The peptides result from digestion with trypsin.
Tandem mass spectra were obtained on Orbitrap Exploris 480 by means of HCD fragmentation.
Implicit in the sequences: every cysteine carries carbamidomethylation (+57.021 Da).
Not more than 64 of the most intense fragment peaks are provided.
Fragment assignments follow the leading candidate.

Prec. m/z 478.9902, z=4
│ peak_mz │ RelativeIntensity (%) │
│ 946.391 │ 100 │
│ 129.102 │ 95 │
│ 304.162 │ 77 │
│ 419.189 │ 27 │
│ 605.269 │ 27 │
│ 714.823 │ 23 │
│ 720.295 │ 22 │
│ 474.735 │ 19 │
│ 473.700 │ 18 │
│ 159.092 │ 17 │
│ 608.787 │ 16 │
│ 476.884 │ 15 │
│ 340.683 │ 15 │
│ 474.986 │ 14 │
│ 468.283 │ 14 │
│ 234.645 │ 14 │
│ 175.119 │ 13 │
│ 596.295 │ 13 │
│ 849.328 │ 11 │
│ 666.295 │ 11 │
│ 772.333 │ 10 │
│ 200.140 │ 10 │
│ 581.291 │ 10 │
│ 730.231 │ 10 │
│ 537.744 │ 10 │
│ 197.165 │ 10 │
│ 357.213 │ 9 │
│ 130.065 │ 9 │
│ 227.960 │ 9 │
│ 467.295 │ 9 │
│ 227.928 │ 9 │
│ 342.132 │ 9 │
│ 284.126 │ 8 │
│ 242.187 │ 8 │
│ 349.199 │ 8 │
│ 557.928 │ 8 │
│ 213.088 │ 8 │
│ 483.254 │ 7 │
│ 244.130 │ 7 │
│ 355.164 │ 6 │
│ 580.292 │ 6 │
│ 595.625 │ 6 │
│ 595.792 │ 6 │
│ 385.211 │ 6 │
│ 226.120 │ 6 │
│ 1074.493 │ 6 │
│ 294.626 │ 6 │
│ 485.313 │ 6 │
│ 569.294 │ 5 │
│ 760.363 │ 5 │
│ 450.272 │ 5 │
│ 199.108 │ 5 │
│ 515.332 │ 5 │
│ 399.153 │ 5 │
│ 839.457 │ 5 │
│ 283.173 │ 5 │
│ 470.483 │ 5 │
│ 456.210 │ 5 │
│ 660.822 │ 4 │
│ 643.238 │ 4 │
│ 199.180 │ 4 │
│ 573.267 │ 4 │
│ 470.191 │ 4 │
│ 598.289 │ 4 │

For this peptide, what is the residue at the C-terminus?
R, that is, arginine.

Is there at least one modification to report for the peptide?
None.

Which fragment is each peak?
{"946.391": "y7", "304.162": "y2", "419.189": "y3", "605.269": "y4", "714.823": "y12++", "720.295": "y5", "474.735": "precursor-NH3++++", "473.700": "y7++", "159.092": "W immonium", "608.787": "y10++", "476.884": "y12+++", "340.683": "b6-NH3++", "474.986": "precursor-NH3++++ isotope", "468.283": "b4-NH3", "234.645": "b4-NH3++", "175.119": "y1", "849.328": "y6", "666.295": "y11++", "772.333": "y13++", "200.140": "int. AK", "537.744": "y8++", "357.213": "int. IKD", "467.295": "b4-H2O", "342.132": "int. PED", "284.126": "int. PDA", "242.187": "b2", "349.199": "b6++", "557.928": "y14+++", "213.088": "int. DP", "483.254": "int. PDAAK", "244.130": "int. KD", "355.164": "int. PDAA", "580.292": "b15+++", "595.625": "y15+++", "1074.493": "y8", "294.626": "y4-NH3++", "485.313": "b4", "399.153": "int. DPDA", "839.457": "b8", "283.173": "b5-NH3++", "456.210": "int. KDPD", "643.238": "int. PEDWD", "573.267": "y9++"}

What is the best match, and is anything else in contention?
{"KIKDPDAAKPEDWDER": "very high, 99%"}

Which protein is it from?
Calreticulin (Calr, P14211, Mus musculus), residues 207 to 222.

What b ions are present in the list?
b2, b4, b6, b8 and b15.

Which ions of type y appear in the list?
y1, y2, y3, y4, y5, y6, y7, y8, y9, y10, y11, y12, y13, y14 and y15.

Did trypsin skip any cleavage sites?
The enzyme failed to cut after K1 and K3, giving a count of 2.